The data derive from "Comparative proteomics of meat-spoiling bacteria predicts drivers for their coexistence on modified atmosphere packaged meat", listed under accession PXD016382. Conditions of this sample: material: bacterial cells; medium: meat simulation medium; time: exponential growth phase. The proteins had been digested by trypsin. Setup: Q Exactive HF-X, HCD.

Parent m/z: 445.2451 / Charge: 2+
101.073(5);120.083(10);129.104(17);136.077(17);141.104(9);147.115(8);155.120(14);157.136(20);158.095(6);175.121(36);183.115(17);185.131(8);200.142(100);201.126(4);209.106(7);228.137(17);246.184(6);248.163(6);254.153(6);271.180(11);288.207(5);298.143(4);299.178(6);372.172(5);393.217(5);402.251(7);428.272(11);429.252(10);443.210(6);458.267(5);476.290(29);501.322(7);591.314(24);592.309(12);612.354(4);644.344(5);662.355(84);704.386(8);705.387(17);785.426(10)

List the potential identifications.
- NIAN[Deamidated]STIR, probability 0.99

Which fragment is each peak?
200.14 = a2 | 662.36 = y6 | 175.12 = y1 | 476.29 = y4 | 591.31 = y5 | 157.14 = IA-28 internal | 228.14 = b2 | 271.18 = a3 | 185.13 = IA internal | 299.18 = b3 | 158.10 = y1-17 | 644.34 = y6-18 | 288.21 = y2

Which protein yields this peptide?
Phosphate-specific transport system accessory protein PhoU (phoU, A0AB35FY12, Leuconostoc gelidum), residues 99 to 106; the same sequence is also encoded elsewhere (other genes: 1).